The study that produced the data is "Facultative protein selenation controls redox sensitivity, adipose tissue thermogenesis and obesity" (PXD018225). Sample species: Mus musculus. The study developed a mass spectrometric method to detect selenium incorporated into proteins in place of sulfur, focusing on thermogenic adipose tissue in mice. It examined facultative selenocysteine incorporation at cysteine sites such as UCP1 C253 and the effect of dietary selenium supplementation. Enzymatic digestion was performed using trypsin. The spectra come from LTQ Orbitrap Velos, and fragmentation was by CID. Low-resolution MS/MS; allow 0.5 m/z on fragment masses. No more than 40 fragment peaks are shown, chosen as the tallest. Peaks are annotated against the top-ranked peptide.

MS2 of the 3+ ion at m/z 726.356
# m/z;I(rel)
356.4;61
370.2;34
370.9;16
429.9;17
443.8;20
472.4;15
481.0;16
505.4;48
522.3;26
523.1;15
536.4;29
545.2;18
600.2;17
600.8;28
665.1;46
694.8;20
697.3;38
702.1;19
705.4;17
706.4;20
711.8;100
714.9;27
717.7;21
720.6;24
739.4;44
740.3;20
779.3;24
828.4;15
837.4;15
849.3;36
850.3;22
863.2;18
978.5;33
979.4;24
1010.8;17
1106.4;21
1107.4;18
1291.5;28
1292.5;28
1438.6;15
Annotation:
m/z 370.2: b4^2
m/z 443.8: b5^2
m/z 472.4: b6^2
m/z 505.4: b2
m/z 522.3: y4
m/z 536.4: b7^2
m/z 600.8: b8^2
m/z 665.1: b9^2
m/z 720.6: precursor-H2O^3
m/z 739.4: b4
m/z 740.3: b4 isotope
m/z 779.3: y12-H2O^2 or b10^2
m/z 828.4: b11^2
m/z 837.4: y13^2
m/z 849.3: y6
m/z 850.3: y6 isotope
m/z 978.5: y7
m/z 979.4: y7 isotope
m/z 1106.4: y8
m/z 1107.4: y8 isotope
m/z 1291.5: y10
m/z 1292.5: y10 isotope
m/z 1438.6: y11
Assignment: [+229.1629]-FQPHFGQQEC[+125.0477]VSPYR (near certain)
PTMs: a TMT 6/10/11-plex tag on the N-terminus and N-ethylmaleimide on C10; Calculated mass: 2176.0363 Da; Backbone bonds with an ion: 8 of 14; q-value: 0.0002; Neutral mass: 2176.046 Da; Order not fixed by the main ion series: F1-Q2, P3-H4, C10-V11, S12-R15